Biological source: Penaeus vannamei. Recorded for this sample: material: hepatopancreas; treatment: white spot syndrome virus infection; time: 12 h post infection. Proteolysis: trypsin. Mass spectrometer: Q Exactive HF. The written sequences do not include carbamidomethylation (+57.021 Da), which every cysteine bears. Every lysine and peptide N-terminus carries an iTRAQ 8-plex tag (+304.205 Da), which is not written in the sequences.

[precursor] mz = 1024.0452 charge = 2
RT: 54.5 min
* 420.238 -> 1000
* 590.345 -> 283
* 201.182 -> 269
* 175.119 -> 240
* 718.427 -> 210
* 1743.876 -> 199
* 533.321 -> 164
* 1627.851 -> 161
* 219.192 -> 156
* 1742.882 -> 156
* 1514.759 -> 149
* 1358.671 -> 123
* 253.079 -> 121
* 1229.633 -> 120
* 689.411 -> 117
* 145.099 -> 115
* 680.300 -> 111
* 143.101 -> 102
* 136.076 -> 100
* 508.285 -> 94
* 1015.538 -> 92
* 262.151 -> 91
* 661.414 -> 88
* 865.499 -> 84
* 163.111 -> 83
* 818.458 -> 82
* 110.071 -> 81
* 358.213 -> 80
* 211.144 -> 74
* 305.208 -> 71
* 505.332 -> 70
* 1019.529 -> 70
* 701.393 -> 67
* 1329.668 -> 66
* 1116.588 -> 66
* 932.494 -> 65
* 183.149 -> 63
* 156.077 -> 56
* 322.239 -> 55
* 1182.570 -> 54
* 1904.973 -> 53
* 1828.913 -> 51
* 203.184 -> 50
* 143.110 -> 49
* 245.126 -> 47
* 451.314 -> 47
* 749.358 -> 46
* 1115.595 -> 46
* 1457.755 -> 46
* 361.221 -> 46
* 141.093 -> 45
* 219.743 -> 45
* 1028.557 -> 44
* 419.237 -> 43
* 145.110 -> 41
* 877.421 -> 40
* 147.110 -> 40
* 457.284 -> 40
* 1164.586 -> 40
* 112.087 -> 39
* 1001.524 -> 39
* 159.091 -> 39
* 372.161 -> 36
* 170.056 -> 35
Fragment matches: 112.087 -> imm. R-NH3; 136.076 -> imm. Y; 175.119 -> y1+; 183.149 -> internal PI-CO; 211.144 -> internal PI; 245.126 -> y2-NH3+; 262.151 -> y2+; 358.213 -> internal FPI; 361.221 -> y3+; 420.238 -> b1+; 457.284 -> internal PIFV; 505.332 -> a2+; 508.285 -> y4+; 533.321 -> b2+; 590.345 -> b3+; 689.411 -> b4+; 701.393 -> y6-NH3+; 718.427 -> y6+; 749.358 -> y13-NH3++; 818.458 -> b5+; 865.499 -> y7+; 932.494 -> b6+; 1001.524 -> b7-H2O+; 1015.538 -> precursor-NH3++; 1019.529 -> b7+; 1028.557 -> y8+; 1115.595 -> y9+; 1164.586 -> b8-H2O+; 1229.633 -> y10+; 1329.668 -> b9+; 1358.671 -> y11+; 1457.755 -> y12+; 1514.759 -> y13+; 1627.851 -> y14+
ID: DLGVENSYFPIFVSR
Match confidence: confident, 99%
Modified residues: only the fixed ones | Precursor error: +1.4 ppm | Share of listed intensity explained: 63% | Bond coverage: 13 of 14 | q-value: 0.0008 | Taxon: Penaeus vannamei